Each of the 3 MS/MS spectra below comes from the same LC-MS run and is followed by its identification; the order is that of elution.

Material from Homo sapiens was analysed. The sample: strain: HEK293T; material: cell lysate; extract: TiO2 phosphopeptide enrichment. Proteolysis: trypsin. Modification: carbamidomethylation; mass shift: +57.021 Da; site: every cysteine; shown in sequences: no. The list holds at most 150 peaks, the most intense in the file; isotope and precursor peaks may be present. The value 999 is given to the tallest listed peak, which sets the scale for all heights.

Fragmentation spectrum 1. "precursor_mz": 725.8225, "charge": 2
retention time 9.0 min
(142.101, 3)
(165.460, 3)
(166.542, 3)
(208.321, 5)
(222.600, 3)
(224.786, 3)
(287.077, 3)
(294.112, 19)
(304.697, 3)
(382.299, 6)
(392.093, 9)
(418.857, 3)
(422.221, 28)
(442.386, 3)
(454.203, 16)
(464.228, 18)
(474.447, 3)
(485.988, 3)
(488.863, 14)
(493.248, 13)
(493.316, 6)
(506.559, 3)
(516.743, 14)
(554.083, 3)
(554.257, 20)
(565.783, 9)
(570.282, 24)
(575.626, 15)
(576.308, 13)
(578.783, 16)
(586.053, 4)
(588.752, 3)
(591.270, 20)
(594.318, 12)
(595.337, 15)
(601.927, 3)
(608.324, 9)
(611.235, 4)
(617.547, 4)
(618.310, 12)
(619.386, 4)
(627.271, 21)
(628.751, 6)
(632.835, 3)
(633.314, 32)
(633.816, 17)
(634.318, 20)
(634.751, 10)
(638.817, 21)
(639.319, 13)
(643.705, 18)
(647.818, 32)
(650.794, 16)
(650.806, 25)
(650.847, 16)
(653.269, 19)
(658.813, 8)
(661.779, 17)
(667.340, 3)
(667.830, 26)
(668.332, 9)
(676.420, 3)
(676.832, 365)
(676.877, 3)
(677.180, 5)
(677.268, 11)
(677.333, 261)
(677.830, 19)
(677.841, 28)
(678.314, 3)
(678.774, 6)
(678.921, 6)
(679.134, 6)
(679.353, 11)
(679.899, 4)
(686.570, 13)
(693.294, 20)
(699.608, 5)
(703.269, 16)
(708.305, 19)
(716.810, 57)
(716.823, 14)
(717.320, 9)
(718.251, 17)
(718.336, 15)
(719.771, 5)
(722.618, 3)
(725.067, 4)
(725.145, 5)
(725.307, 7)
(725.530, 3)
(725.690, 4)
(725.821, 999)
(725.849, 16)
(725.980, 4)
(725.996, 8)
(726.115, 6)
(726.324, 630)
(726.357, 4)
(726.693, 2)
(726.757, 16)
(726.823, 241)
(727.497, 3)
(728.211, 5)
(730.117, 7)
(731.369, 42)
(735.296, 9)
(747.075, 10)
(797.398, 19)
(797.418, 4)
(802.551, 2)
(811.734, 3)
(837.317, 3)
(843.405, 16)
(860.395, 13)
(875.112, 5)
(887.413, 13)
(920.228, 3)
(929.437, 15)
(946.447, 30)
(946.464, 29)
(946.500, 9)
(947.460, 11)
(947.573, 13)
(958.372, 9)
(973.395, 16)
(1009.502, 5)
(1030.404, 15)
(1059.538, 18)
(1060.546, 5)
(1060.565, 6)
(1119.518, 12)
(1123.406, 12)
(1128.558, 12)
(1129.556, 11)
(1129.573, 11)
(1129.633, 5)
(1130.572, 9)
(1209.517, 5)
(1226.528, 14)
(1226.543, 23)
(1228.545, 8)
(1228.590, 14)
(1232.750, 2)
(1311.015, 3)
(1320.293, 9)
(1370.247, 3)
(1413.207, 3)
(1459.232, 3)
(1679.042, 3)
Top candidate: SHS[+79.9663]LSQHTATSSK [fairly high]; or S[+79.9663]HSLSQHTATSSK [very low]
The doubt is over which residue is modified.
Protein match: Nuclear pore complex protein Nup153 (NUP153, P49790)
Protein positions: 215-227
Matched peaks under the best match: [(422.221, "y(4)"), (594.318, "y(6)"), (731.369, "y(7)"), (946.464, "y(9)"), (1059.538, "y(10)"), (1226.543, "y(11)"), (392.093, "b(3)"), (958.372, "b(8)"), (576.308, "y(6)-H2O"), (929.437, "y(9)-NH3"), (1128.558, "y(11)-H3PO4"), (1209.517, "y(11)-NH3"), (633.314, "y(12)-H3PO4++"), (860.395, "b(8)-H3PO4"), (516.743, "b(10)-H3PO4++"), (1119.518, "b(11)-H3PO4"), (676.832, "prec-H3PO4++"), (716.810, "prec-H2O++"), (725.821, "prec++"), (454.203, "int(SQHT)"), (633.816, "y(12)-H3PO4++ M+1"), (634.318, "y(12)-H3PO4++ M+2"), (947.460, "y(9) M+1"), (1060.546, "y(10) M+1"), (1129.556, "y(11)-H3PO4 M+1")]

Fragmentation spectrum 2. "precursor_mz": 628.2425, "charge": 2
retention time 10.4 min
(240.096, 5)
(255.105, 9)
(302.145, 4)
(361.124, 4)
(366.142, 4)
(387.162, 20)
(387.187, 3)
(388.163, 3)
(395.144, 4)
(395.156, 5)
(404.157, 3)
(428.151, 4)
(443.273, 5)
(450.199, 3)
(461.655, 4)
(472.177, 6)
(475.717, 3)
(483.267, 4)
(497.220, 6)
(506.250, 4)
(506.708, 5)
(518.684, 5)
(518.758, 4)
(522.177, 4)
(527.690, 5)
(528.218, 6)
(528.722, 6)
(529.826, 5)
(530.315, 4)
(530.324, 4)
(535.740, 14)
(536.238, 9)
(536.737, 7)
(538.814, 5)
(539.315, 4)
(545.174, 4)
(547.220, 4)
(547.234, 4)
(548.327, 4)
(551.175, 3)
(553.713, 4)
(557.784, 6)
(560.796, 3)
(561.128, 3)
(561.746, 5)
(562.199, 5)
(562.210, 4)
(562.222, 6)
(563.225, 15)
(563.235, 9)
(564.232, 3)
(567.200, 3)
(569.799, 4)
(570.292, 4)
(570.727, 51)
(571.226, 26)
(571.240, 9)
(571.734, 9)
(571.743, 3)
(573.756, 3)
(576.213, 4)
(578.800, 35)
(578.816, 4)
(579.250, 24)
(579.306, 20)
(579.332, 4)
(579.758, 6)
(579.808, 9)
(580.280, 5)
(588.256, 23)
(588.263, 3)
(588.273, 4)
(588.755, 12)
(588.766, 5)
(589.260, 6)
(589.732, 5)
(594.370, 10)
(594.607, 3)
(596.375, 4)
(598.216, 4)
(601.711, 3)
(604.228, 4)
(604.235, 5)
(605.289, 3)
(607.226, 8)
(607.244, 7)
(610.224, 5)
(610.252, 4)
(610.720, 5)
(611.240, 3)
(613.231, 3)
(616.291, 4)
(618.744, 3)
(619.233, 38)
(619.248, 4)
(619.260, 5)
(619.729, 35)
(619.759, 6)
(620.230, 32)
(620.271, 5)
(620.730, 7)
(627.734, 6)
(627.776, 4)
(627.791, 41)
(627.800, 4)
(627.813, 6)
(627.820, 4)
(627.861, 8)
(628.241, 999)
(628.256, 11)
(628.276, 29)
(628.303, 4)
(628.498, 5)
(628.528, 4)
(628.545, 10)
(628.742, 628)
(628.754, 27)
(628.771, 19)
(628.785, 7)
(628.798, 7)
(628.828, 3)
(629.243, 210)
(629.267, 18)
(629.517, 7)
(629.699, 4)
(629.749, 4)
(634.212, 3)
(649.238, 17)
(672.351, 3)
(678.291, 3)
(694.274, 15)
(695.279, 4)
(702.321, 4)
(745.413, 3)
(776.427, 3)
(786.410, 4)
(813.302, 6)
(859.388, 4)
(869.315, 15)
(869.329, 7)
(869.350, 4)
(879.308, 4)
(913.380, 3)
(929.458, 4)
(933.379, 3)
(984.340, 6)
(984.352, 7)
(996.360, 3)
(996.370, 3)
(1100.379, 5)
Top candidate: DRDGYSY[+79.9663]GSR [high]
Protein match: Serine/arginine-rich splicing factor 6 (SRSF6, Q13247)
Protein positions: 76-85
Matched peaks: [(562.199, "y(4)"), (649.238, "y(5)"), (869.315, "y(7)"), (984.340, "y(8)"), (570.727, "y(9)++"), (387.162, "b(3)"), (607.244, "b(5)"), (694.274, "b(6)"), (302.145, "y(3)-NH3"), (545.174, "y(4)-NH3"), (562.210, "y(9)-NH3++"), (255.105, "b(2)-NH3"), (579.250, "prec-H3PO4++"), (619.233, "prec-H2O++"), (628.241, "prec++"), (388.163, "b(3) M+1"), (571.226, "y(9)++ M+1"), (619.729, "prec-H2O++ M+1"), (620.230, "prec-H2O++ M+2"), (620.730, "prec-H2O++ M+3"), (695.279, "b(6) M+1")]

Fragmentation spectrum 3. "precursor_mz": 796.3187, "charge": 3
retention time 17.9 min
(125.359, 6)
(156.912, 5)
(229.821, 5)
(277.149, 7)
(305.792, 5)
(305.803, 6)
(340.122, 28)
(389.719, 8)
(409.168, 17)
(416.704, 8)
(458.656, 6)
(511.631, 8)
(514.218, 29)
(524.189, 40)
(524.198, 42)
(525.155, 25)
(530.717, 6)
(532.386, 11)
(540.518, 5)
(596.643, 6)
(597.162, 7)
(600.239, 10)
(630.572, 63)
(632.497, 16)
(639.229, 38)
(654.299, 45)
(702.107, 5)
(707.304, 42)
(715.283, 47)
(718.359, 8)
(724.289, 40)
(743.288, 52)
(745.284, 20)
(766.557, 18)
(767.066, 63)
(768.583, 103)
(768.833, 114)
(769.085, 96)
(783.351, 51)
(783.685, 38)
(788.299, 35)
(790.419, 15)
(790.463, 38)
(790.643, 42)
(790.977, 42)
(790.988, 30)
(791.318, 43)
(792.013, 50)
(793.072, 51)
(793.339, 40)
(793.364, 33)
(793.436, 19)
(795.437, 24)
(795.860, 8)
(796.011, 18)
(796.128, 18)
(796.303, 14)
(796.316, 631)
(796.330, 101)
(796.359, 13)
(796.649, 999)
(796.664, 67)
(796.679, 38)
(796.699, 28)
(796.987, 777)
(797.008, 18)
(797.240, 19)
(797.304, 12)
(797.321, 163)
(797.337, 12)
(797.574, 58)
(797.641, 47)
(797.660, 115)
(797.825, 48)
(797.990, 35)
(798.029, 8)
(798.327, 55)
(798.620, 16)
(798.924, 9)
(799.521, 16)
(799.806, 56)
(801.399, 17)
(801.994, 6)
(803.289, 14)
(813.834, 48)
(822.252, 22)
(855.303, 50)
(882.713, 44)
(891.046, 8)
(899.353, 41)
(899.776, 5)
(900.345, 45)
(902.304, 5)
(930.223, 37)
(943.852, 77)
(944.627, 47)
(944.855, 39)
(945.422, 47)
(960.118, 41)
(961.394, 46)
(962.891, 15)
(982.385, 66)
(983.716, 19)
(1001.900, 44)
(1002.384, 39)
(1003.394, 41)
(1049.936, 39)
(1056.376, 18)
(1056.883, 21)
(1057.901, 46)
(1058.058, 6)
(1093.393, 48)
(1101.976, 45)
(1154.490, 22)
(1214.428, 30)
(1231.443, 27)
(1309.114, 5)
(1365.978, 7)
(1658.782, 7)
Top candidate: GSQIDSHSSNSNY[+79.9663]HDSWETR [fairly high]
Protein match: Zinc finger CCCH domain-containing protein 13 (ZC3H13, Q5T200)
Protein positions: 580-599
Matched peaks: [(793.339, "y(6)"), (943.852, "y(15)++"), (1057.901, "y(17)++"), (855.303, "b(15)++"), (1056.376, "b(18)++"), (707.304, "b(7)-H2O"), (796.303, "prec+++"), (1056.883, "b(18)++ M+1")]